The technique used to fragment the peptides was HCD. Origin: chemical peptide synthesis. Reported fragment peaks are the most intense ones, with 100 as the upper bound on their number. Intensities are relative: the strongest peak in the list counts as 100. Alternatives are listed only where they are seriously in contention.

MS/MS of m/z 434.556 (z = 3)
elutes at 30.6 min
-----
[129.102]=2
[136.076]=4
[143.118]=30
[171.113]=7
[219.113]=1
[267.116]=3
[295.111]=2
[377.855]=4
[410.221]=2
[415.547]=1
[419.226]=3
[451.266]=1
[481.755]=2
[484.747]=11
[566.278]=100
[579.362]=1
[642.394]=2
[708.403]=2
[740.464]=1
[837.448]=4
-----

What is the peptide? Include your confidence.
GIYMEEKLYR (99%)

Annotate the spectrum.
451.266 (y3), 579.362 (y4), 708.403 (y5), 837.448 (y6), 419.226 (y6 2+), 484.747 (y7 2+), 566.278 (y8 2+), 377.855 (y8 3+), 415.547 (y9 3+), 171.113 (b2), 410.221 (y6-H2O 2+), 143.118 (a2), 267.116 (int(YM-CO)), 295.111 (int(YM)), 136.076 (imm Y)